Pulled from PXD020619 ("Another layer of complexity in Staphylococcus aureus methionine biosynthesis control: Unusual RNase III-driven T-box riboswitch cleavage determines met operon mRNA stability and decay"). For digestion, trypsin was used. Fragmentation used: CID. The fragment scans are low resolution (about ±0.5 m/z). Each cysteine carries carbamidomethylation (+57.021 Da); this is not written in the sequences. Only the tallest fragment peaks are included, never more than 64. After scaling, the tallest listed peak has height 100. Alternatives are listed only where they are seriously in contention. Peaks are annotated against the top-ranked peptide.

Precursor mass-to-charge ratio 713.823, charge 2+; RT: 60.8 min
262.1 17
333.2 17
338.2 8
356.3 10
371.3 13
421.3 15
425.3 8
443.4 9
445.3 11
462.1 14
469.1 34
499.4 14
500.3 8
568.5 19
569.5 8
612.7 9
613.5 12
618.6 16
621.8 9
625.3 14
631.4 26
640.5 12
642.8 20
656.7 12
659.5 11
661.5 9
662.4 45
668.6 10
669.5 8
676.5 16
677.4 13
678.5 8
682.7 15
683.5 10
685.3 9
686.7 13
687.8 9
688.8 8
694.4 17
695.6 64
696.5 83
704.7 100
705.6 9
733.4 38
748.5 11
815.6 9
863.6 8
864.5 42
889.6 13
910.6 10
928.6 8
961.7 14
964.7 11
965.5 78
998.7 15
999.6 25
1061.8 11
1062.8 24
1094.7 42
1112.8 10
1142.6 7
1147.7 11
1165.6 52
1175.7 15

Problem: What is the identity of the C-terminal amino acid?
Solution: K = lysine.

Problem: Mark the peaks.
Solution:
| m/z | ion |
|---|---|
| 371.3 | y3 +TDK(+8.01) |
| 499.4 | y4 +Q |
| 662.4 | y5 +Y |
| 733.4 | y6 +A |
| 864.5 | y7 +M |
| 965.5 | y8 +T |
| 1094.7 | y9 +E |
| 1165.6 | y10 +A |
| 640.5 | y11(2+) +N |
| 262.1 | b2 +FN |
| 333.2 | b3 +A |
| 462.1 | b4 +E |
| 694.4 | b6 +TM |
| 928.6 | b8 +AY |
| 445.3 | b4-NH3 |
| 704.7 | parent-H2O(2+) |

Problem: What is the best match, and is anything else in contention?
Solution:
- FNAETMAYQTDK(+8.01) (almost certain)

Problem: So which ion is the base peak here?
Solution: m/z 704.7 is due to parent-H2O(2+), that is, the whole peptide after loss of water.

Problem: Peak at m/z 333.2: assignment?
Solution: m/z 333.2 is labelled b3, which refers to the first 3 residues (FNA), charge 1+.

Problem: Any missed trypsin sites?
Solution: No site was missed.

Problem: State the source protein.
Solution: Haloacid dehalogenase-like hydrolase (NWMN_2054, A0A0H3K9Q4), residues 199 to 210.